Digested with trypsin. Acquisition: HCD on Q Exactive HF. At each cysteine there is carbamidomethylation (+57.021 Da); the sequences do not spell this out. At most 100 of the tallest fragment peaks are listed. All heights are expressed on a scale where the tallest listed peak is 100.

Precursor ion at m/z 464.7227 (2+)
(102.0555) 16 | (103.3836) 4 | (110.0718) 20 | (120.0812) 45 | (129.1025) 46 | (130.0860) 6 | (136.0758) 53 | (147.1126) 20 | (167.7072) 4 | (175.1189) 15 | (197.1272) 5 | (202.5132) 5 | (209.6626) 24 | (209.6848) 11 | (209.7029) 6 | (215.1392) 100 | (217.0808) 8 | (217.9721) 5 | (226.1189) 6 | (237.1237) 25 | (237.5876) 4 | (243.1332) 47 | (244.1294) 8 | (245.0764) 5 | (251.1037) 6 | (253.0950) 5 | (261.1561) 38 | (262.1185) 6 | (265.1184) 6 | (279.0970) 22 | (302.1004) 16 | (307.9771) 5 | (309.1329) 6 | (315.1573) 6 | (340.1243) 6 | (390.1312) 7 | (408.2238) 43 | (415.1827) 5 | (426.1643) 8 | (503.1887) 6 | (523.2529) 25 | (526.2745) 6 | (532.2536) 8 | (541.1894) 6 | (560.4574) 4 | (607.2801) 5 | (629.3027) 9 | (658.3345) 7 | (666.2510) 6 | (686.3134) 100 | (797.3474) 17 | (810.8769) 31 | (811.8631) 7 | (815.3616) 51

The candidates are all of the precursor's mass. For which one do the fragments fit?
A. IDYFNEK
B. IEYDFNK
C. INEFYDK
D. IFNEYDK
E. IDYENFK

Answer: B
Matches among the b and y ions: 2 for A, 7 for B, 2 for C, 3 for D and 3 for E.

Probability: 0.99
Explained peaks:
102.0555 → immonium E
120.0812 → immonium F
129.1025 → y1-H2O
130.0860 → y1-NH3
136.0758 → immonium Y
147.1126 → y1
215.1392 → a2
243.1332 → b2
244.1294 → y2-NH3
251.1037 → internal YD-CO
261.1561 → y2
262.1185 → internal FN
279.0970 → internal YD
408.2238 → y3
426.1643 → internal YDF
523.2529 → y4
686.3134 → y5
797.3474 → y6-H2O
815.3616 → y6